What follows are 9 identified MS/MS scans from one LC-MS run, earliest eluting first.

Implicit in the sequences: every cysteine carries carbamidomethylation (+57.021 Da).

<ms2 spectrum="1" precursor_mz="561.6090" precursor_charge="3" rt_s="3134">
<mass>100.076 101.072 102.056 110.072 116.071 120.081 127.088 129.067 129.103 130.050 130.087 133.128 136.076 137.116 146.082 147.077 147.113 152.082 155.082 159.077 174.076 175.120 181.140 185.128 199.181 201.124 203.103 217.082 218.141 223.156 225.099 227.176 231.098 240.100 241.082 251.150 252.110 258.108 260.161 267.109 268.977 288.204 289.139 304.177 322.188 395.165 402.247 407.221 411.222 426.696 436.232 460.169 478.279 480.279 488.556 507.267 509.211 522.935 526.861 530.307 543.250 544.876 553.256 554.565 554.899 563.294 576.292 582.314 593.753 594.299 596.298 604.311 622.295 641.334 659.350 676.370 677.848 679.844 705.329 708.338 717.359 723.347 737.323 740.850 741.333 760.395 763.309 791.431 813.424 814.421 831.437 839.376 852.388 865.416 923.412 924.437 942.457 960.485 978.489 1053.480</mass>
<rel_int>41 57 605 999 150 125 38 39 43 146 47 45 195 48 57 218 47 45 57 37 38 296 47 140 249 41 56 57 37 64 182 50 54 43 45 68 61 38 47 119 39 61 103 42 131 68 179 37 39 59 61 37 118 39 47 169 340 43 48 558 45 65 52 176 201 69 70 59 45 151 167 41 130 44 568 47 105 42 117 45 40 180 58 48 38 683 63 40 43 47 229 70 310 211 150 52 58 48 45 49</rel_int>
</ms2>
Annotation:
imm. H	110.072
y6	760.395
imm. E	102.056
y5	659.350
y4	530.307
b8	852.388
y1	175.120
y7	831.437
b7	723.347
y3	402.247
b5	507.267
b6	594.299
b9	923.412
b2	185.128
b3	322.188
b7-H2O	705.329
b6-NH3++	289.139
b6-H2O	576.292
internal LH	251.150
internal LH-CO	223.156
internal HN	252.110
b4	436.232
y2	288.204
b8++	426.696
y8-H2O	942.457
imm. Q	101.072
internal SE	217.082
internal TE-CO	203.103
internal TE	231.098
y8	960.485
y13-H2O++	740.850
y7-NH3	814.421
y5-H2O	641.334
y7-H2O	813.424
internal EQ-H2O	240.100
b3-H2O	304.177
y13-NH3++	741.333
internal EQ	258.108
y7-H2O++	407.221
internal AS	159.077
Peptide: ALHNASEEATEQNIR [almost certain]
Calculated mass: 1681.8020 Da
Explained intensity: 58%
Bond coverage: 13 of 14
Species: Homo sapiens
Precursor neutral mass: 1681.805 Da
Order not shown by the fragments: A1-L2

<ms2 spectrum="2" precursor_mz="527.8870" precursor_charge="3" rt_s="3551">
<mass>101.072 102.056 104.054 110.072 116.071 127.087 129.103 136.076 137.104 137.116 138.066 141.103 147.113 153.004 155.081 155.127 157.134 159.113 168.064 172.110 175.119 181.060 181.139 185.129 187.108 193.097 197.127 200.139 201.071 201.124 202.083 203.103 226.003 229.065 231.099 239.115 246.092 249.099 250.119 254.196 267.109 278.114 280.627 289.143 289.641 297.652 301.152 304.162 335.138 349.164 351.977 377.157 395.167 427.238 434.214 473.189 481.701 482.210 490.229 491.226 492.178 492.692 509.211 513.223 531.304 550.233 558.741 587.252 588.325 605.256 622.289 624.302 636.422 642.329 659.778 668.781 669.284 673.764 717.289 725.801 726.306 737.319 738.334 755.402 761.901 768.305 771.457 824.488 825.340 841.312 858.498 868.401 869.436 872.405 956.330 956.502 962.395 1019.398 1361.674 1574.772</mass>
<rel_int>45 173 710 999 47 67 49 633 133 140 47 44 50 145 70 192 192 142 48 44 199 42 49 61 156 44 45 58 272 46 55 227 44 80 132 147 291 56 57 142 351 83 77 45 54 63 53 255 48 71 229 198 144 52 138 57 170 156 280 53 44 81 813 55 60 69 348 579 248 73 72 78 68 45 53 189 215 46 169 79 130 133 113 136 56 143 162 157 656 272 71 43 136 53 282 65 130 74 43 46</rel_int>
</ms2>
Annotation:
imm. H	110.072
imm. M	104.054
y7	825.340
imm. Y	136.076
y11++	587.252
y10++	558.741
b2	246.092
y4	490.229
y2	304.162
y12++ isotope	669.284
y1	175.119
y12++	668.781
imm. E	102.056
y8++	481.701
y13-NH3++	717.289
y6	768.305
y8	962.395
y13++ isotope	726.306
internal NY	278.114
b2-NH3	229.065
y13++	725.801
y5	605.256
internal GPGH	349.164
internal GP	155.081
y10-NH3++	550.233
internal GP-CO	127.087
internal NY-CO	250.119
y8-NH3++	473.189
y12-H2O++	659.778
internal NYG	335.138
Peptide: MNYGPGHGYDGEER [almost certain]
Calculated mass: 1580.6314 Da
Explained intensity: 47%
Bond coverage: 11 of 13
Species: Homo sapiens
Precursor neutral mass: 1580.639 Da
Order not shown by the fragments: P5-G6, G11-E12

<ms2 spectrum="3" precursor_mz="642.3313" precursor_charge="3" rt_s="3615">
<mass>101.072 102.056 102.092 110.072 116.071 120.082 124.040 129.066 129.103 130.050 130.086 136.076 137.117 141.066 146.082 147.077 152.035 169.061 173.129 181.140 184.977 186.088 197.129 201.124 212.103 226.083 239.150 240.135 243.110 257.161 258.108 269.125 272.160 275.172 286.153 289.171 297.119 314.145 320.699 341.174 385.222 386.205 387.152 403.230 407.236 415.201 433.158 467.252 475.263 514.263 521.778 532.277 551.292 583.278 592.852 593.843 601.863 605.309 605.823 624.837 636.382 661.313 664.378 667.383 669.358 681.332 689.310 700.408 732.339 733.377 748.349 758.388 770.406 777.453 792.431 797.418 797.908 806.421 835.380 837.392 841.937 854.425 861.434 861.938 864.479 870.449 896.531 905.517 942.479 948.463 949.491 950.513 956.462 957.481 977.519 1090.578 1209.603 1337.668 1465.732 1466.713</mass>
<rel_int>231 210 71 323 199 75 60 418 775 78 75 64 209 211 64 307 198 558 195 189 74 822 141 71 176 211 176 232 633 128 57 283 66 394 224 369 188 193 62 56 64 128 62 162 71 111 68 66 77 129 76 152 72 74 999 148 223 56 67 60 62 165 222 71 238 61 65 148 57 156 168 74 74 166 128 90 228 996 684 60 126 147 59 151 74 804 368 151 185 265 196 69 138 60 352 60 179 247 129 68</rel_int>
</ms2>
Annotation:
y14++	806.421
b2	186.088
y16++	870.449
y7	835.380
b3	243.110
b2-NH3	169.061
y1-H2O	129.066
y2	275.172
b10	977.519
y1	147.077
y8	948.463
internal APA	240.135
imm. Q	101.072
y14-NH3++	797.908
a4	286.153
internal PAREPI	664.378
b3-NH3	226.083
imm. E	102.056
internal IS-CO	173.129
b4	314.145
b4-NH3	297.119
y6	748.349
y5	661.313
y3	403.230
y4	532.277
y16-NH3++	861.938
y4-H2O	514.263
y3-NH3	386.205
y2-H2O	257.161
y15++	841.937
y14-H2O++	797.418
y1-NH3	130.050
internal PAREP	551.292
internal IS	201.124
internal SSEE	433.158
y3-H2O	385.222
internal EEQ	387.152
y16-H2O++	861.434
internal EQ	258.108
Peptide: GQGAPAREPIISSEEQKQ [almost certain]
Calculated mass: 1923.9650 Da
Explained intensity: 52%
Bond coverage: 11 of 17
Species: Homo sapiens
Precursor neutral mass: 1923.972 Da
Order not shown by the fragments: G1-Q2, P5-I10

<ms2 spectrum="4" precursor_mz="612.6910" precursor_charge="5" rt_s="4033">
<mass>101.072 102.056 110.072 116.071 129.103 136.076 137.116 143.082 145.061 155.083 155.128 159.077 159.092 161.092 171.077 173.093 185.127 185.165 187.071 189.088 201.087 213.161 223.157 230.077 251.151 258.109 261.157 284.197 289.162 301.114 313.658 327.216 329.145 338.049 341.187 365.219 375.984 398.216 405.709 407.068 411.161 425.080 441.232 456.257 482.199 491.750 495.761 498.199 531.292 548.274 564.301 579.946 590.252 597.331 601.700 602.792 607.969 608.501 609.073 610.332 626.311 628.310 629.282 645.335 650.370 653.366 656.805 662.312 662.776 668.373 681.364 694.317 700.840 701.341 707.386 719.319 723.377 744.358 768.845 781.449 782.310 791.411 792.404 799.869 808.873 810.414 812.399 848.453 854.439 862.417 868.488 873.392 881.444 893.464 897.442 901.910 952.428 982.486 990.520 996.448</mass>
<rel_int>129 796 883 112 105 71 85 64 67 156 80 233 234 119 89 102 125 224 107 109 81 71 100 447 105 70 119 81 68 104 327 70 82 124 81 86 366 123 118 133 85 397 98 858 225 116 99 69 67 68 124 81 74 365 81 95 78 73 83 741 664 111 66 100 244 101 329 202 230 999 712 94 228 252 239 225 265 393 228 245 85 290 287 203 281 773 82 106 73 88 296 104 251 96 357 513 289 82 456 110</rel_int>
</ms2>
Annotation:
imm. H	110.072
b4	456.257
imm. E	102.056
b8	810.414
b6	610.332
b7	681.364
y5	626.311
y17++	901.910
y9	990.520
y14++	744.358
y5++	313.658
y18++	952.428
b8-H2O	792.404
y15++	808.873
y13++ isotope	701.341
b9	881.444
internal TG	159.077
y13++	700.840
y15-H2O++	799.869
internal PG	155.083
y10++	564.301
y3	398.216
y2	261.157
internal TS-CO	161.092
b8++	405.709
b10++	491.750
internal TS	189.088
internal GE	187.071
y1-H2O	129.103
y16++	873.392
internal AT	173.093
y9++	495.761
b9++	441.232
y8	893.464
internal TS-H2O	171.077
internal PPAV	365.219
internal GSEH	411.161
b10	982.486
internal GAEA	329.145
b7++	341.187
internal AE	201.087
b3	327.216
internal GAE	258.109
internal SG	145.061
Peptide: RVAEPGAEATSSTGEESGSEHPPAVPMHNK [almost certain]
Calculated mass: 3058.4050 Da
Explained intensity: 55%
Bond coverage: 19 of 29
Species: Homo sapiens
Precursor neutral mass: 3058.419 Da
Order not shown by the fragments: R1-A3, P5-G6, G18-E20, P23-V25, P26-M27, N29-K30

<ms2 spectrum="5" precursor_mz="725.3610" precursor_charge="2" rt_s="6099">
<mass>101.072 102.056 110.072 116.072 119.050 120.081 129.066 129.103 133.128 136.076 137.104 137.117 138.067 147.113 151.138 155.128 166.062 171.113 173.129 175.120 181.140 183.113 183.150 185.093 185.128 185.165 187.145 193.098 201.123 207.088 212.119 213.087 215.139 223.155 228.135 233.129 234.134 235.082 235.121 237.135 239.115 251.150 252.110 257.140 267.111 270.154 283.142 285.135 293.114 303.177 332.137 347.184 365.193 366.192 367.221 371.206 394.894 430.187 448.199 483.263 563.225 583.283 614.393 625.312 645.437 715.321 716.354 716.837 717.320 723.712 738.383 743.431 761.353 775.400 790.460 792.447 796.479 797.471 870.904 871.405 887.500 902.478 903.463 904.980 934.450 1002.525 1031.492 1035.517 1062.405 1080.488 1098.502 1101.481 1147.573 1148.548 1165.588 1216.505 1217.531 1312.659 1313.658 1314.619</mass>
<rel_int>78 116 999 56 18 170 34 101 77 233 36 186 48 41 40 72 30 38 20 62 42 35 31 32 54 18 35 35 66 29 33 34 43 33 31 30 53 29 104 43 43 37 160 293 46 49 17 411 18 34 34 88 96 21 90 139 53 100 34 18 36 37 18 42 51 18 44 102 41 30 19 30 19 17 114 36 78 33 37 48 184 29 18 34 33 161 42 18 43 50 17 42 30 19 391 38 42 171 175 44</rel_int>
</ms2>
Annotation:
imm. H	110.072
b2	285.135
y11	1165.588
a2	257.140
imm. Y	136.076
y9	887.500
y12 isotope	1313.658
y12	1312.659
imm. F	120.081
y10	1002.525
imm. E	102.056
b3-H2O	430.187
internal AG-CO	101.072
y1	175.120
prec-H2O++	716.354
internal VA	171.113
b4	563.225
y3	303.177
internal AG	129.066
b3	448.199
internal VAG	228.135
y11-H2O	1147.573
y11-NH3	1148.548
y6	614.393
Peptide: HFYDGSEIVVAGR [almost certain]
Calculated mass: 1448.7048 Da
Explained intensity: 52%
Bond coverage: 7 of 12
Species: Homo sapiens
Precursor neutral mass: 1448.707 Da
Order not shown by the fragments: G5-E7, I8-V10, A11-G12

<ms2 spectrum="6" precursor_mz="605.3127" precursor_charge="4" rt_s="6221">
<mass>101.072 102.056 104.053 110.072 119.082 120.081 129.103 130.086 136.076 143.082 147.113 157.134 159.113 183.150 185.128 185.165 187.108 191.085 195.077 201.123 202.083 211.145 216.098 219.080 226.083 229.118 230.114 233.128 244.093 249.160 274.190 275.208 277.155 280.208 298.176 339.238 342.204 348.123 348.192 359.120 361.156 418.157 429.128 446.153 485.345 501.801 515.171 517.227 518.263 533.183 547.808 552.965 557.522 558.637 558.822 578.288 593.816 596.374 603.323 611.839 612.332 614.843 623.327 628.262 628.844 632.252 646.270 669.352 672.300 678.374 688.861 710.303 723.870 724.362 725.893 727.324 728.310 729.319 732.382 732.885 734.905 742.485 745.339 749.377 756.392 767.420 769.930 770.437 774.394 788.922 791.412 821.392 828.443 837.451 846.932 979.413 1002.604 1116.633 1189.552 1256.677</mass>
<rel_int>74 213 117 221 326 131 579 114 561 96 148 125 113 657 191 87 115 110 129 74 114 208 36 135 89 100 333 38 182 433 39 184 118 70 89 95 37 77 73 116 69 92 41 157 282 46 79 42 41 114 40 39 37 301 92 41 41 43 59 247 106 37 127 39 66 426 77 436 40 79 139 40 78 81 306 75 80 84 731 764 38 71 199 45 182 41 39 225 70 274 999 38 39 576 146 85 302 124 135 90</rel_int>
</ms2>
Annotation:
y12++ isotope	732.885
y12++	732.382
y1-H2O	129.103
y14++	837.451
imm. Y	136.076
b6	632.252
y8	1002.604
y14+++	558.637
y4	485.345
y13++	788.922
imm. E	102.056
b7	745.339
y2	275.208
internal SNED	446.153
y1	147.113
y11++	688.861
y9	1116.633
imm. M	104.053
internal NED	359.120
b2	187.108
y1-NH3	130.086
a2	159.113
internal PLK	339.238
internal SSNE	418.157
y9++	558.822
internal PIS	298.176
b7-NH3	728.310
y12-NH3++	723.870
internal SME	348.123
b7-H2O	727.324
y6	742.485
y8++	501.801
y5-H2O	596.374
b5	517.227
internal PYKE	518.263
internal PISMEN	672.300
y14-H2O++	828.443
Peptide: VSSNEDLPISMENPYKEPLKK [almost certain]
Calculated mass: 2417.2148 Da
Explained intensity: 47%
Bond coverage: 13 of 20
Species: Homo sapiens
Precursor neutral mass: 2417.222 Da
Order not shown by the fragments: V1-S2, S3-E5, M11-E12, P14-Y15, K16-E17, P18-L19

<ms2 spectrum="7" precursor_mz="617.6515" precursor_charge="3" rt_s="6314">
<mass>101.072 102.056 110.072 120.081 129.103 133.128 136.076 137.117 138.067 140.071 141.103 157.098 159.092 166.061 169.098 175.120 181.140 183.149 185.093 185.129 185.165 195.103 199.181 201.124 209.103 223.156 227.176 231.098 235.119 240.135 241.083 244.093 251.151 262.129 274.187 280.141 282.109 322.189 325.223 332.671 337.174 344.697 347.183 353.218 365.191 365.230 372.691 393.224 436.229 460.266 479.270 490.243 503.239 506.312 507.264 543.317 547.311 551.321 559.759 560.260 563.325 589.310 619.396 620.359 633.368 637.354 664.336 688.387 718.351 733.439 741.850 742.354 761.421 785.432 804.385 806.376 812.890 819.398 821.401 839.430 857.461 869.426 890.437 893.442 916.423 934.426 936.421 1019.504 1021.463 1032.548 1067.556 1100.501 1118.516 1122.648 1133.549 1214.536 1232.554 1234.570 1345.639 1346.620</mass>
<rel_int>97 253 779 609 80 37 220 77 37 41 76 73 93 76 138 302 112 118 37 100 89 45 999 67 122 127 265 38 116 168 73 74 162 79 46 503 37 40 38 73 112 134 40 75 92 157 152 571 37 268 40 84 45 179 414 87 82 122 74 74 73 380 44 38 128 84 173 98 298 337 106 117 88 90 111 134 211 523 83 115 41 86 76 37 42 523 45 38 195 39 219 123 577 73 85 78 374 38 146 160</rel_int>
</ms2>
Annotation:
a2	199.181
imm. H	110.072
y9	1118.516
internal IAAH	393.224
y6	819.398
y7	934.426
internal AAH	280.141
y4	589.310
y10	1232.554
b7	733.439
y1	175.120
y5	718.351
y3	460.266
b2	227.176
imm. E	102.056
y14++	812.890
y8	1021.463
b5	506.312
internal HL	251.151
y11	1345.639
internal HL-CO	223.156
y9-H2O	1100.501
internal AH	209.103
y12++ isotope	742.354
y14-NH3++	804.385
y12++	741.850
internal IA	185.129
imm. W	159.092
internal HLN	365.191
y15++	869.426
y10-H2O	1214.536
y9++ isotope	560.260
y9++	559.759
internal PS-CO	157.098
y2	274.187
b6	619.396
y7-H2O	916.423
internal AHL	322.189
b10	1032.548
internal TE	231.098
internal AHLN	436.229
internal PS	185.093
Peptide: LIAAHLNPSDTEEWVR [almost certain]
Calculated mass: 1849.9323 Da
Explained intensity: 61%
Bond coverage: 14 of 15
Species: Homo sapiens
Precursor neutral mass: 1849.933 Da
Order not shown by the fragments: none

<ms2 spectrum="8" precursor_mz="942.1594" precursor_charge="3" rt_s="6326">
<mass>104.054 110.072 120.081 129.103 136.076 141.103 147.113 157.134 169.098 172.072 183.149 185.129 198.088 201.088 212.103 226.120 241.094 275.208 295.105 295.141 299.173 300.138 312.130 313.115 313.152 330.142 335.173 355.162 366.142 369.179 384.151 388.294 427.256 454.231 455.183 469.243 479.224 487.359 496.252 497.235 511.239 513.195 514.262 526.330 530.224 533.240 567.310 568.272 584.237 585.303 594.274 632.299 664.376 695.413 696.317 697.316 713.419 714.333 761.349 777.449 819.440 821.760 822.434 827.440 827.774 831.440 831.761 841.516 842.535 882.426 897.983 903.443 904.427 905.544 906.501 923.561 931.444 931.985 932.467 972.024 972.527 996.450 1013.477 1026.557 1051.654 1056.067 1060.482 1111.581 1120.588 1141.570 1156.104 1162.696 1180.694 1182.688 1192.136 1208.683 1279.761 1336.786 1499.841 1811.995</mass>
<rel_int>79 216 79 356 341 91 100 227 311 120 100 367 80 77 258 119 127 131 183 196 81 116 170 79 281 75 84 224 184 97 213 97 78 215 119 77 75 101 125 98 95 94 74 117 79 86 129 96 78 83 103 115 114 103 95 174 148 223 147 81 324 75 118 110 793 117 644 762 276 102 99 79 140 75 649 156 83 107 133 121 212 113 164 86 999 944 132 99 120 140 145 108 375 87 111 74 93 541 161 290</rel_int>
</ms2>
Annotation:
y9	1051.654
y19++	1056.067
y7	841.516
y16++	906.501
y12	1336.786
y10	1180.694
b2	185.129
y1-H2O	129.103
imm. Y	136.076
internal PA	169.098
y16	1811.995
internal PNT	313.152
internal PN	212.103
a2	157.134
internal PQE	355.162
internal PQEV	454.231
y17++ isotope	972.527
internal PNT-H2O	295.141
b8-NH3	697.316
b11	1013.477
y13	1499.841
y21++	1156.104
y2	275.208
b6-H2O	496.252
y17++	972.024
internal NG	172.072
y20++	1120.588
internal PQ	226.120
y9++	526.330
internal PAM	300.138
b11-NH3	996.450
y10-H2O	1162.696
internal PQEVLK	695.413
b10	882.426
y4	487.359
y1	147.113
y20-H2O++	1111.581
y16-NH3++	897.983
b6-NH3	497.235
y3	388.294
internal AAEP	369.179
b7-NH3	568.272
y11	1279.761
internal PA-CO	141.103
internal PNTYG	533.240
b7	585.303
b3	299.173
imm. M	104.054
internal AE	201.088
internal ANGS	330.142
b6	514.262
Peptide: LANGSAAEPAMPNTYGVEPLPQEVLKK [almost certain]
Calculated mass: 2823.4477 Da
Explained intensity: 61%
Bond coverage: 17 of 26
Species: Homo sapiens
Precursor neutral mass: 2823.456 Da
Order not shown by the fragments: L1-A2, G4-A6, P9-A10, P12-T14, P19-L20, P21-E23

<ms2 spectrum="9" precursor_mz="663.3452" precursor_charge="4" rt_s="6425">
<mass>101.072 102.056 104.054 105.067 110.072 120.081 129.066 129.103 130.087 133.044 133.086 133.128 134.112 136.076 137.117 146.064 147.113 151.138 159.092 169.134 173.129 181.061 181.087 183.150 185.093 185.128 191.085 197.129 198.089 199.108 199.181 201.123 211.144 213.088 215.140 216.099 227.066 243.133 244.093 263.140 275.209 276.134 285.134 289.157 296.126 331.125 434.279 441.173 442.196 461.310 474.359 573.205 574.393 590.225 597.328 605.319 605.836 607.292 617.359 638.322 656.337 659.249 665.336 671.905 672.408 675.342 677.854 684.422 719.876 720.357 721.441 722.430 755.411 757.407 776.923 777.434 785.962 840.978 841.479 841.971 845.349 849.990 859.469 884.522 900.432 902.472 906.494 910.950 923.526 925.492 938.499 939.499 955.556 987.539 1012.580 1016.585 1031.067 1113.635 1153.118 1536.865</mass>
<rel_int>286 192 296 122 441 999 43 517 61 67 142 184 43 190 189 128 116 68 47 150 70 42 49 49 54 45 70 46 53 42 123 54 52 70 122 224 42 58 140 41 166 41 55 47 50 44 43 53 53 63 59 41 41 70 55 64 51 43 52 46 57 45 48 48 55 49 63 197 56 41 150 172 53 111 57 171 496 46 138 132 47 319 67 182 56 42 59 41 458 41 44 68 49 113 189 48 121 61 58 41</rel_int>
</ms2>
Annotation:
imm. F	120.081
y1-H2O	129.103
y13++	785.962
y15++	923.526
y14++	849.990
imm. M	104.054
imm. Q	101.072
internal GAS	216.099
imm. E	102.056
y2	275.209
y12++	721.441
internal DGA	244.093
y14-NH3++	841.479
y17++	1031.067
y1	147.113
y16++	987.539
a2	191.085
b6	590.225
y4	461.310
y1-NH3	130.087
y11++ isotope	672.408
internal GAS-H2O	198.089
y11++	671.905
y14-H2O++	840.978
b7-H2O	659.249
internal SQD	331.125
y5	574.393
b6-NH3	573.205
Peptide: MSQDGASQFQEVIRQELELSVKK [almost certain]
Calculated mass: 2649.3432 Da
Explained intensity: 48%
Bond coverage: 11 of 22
Species: Homo sapiens
Precursor neutral mass: 2649.352 Da
Order not shown by the fragments: M1-A6, I13-E18, S20-V21

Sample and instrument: Organism: Homo sapiens. Conditions of this sample: material: cultured cells; method: SILAC triplex (light, medium, heavy), Q Exactive HCD DDA; mixed cell types: embryonic stem cells, embryonic stem cell-derived MSC, bone marrow-derived MSC; extract: cytosolic protein fraction; fraction: 3. Acquired with HCD fragmentation.